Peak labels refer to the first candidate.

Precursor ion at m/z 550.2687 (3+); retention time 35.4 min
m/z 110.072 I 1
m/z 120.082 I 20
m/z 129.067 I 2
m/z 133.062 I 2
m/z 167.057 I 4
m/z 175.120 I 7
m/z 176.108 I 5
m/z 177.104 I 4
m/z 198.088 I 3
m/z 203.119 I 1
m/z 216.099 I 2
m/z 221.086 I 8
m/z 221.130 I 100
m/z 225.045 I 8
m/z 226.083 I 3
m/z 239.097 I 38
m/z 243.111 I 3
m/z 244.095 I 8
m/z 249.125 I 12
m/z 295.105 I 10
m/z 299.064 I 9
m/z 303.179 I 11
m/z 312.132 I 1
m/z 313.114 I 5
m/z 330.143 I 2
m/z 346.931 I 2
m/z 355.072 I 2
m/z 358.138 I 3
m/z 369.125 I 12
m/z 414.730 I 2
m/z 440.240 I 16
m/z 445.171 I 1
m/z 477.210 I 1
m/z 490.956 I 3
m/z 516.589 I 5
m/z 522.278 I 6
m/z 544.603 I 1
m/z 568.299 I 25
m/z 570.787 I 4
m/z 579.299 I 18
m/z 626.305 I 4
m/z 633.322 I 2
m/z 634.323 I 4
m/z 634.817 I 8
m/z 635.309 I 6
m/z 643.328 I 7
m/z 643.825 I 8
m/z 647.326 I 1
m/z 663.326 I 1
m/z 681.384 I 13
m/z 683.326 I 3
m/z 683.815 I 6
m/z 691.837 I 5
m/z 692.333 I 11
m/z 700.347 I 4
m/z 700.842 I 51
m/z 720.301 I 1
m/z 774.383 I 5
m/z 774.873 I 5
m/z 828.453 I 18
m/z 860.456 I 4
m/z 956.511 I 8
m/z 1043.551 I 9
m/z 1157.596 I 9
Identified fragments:
mz,ion
175.120,y1 +R
303.179,y2 +Q
440.240,y3 +H
568.299,y4 +Q
681.384,y5 +I
828.453,y6 +F
414.730,y6^2+
956.511,y7 +Q
1043.551,y8 +S
522.278,y8^2+
1157.596,y9 +N
579.299,y9^2+
643.328,y10^2+ +Q
700.842,y11^2+ +N(+0.98)
774.383,y12^2+ +F
516.589,y12^3+
249.125,b2 +TF
570.787,y9-17^2+
634.323,y10-18^2+
634.817,y10-17^2+
691.837,y11-18^2+
692.333,y11-17^2+
221.130,a2
198.088,internal-SQ-18
216.099,internal-SQ
243.111,internal-QN
244.095,internal-N(+0.98)Q
312.132,internal-QNS-18
330.143,internal-QNS
358.138,internal-N(+0.98)QN
445.171,internal-N(+0.98)QNS
477.210,internal-NSQF
110.072,immonium H
120.082,immonium F
643.825,y10^2+ iso1
Proposed sequence: TFN(+0.98)QNSQFIQHQR
Match probability: 75%
Alternatives: TFNQ(+0.98)NSQFIQHQR, 25%
Positional isomers that this scan does not fully resolve.
Neutral mass: 1647.784 Da

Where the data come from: Sample organism: Homo sapiens. Protease: trypsin. These are HCD spectra.